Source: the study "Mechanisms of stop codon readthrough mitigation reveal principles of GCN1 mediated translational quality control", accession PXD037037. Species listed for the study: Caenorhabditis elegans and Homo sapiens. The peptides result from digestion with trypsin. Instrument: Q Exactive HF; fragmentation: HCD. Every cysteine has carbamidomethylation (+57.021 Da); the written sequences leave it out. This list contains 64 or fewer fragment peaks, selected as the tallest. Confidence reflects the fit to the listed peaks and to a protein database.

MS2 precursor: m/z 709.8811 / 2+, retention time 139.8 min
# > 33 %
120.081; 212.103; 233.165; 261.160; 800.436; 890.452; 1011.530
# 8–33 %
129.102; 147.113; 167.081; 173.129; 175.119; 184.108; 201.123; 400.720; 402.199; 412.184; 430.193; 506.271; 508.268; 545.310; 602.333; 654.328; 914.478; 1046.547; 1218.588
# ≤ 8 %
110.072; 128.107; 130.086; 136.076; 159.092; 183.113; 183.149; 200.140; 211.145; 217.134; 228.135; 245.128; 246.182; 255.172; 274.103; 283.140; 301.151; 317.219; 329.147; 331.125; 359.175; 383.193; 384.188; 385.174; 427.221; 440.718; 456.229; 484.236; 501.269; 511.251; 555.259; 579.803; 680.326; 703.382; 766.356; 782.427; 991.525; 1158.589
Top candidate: FLFPNPTGPMAVK
Reliability: high
Alternatives: none
Chemical formula: C68H103N15O16S
Theoretical neutral mass: 1417.7428 Da
Precursor error: +3.4 ppm
Share of listed intensity explained: 57%
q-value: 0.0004
Taxon: Caenorhabditis elegans
Assignments: y1 (147.113); y2 (246.182); y3 (317.219); y5 (545.310); y6 (602.333); y7 (703.382); y8 (800.436); y8²⁺ (400.720); y9 (914.478); y10 (1011.530); y10²⁺ (506.271); y11 (1158.589); y11²⁺ (579.803); b2 (261.160); y1-H2O (129.102); y1-NH3 (130.086); y8-H2O (782.427); a2 (233.165); int(PN-CO) (184.108); int(PN) (212.103); int(FP-CO) (217.134); int(FP) (245.128); int(FPN) (359.175); int(PTGPMA) (555.259); imm(F) (120.081)